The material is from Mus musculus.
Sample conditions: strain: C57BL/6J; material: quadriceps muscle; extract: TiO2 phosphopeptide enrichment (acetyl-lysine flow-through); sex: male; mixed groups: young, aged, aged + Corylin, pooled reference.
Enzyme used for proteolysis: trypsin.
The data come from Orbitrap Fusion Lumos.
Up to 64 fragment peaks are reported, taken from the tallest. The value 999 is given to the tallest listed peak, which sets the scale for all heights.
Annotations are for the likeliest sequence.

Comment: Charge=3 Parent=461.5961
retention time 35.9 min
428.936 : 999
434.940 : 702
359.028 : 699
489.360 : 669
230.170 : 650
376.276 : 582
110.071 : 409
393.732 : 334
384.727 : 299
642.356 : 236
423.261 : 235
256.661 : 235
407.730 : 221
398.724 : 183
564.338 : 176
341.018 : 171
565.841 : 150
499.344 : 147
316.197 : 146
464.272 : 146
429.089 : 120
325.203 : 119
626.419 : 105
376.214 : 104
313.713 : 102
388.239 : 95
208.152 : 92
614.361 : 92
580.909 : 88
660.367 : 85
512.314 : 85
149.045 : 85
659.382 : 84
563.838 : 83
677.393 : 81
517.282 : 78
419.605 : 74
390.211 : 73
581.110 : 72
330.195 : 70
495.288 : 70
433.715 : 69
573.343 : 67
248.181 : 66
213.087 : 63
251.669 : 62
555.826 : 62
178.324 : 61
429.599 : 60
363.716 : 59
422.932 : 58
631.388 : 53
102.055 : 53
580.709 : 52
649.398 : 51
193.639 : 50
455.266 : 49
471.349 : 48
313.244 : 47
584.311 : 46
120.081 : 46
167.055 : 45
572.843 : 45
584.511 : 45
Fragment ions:
376.28 y1
489.36 y2
626.42 y3
313.71 y3++
193.64 b1++
471.35 y2-H2O
512.31 b3-H3PO4
256.66 b3-H3PO4++
659.38 b4-H3PO4
330.20 b4-H3PO4++
398.72 b5-H3PO4++
455.27 b6-H3PO4++
428.94 prec-H3PO4+++
110.07 H immonium
120.08 F immonium
230.17 intact tag
Top candidate: [TMT6plex]-RGS[Phospho]FHLK[TMT6plex] - very high
Modifications: a TMT 6/10/11-plex tag on the N-terminus, phosphorylation on S3 and a TMT 6/10/11-plex tag on K7
Formula: C54[13C]8H102N15[15N]2O16P
Mass error: +2.0 ppm
Matched intensity: 42%
Cleavages seen: 4 of 6
From protein: Junction-mediating and -regulatory protein (Jmy, Q9QXM1)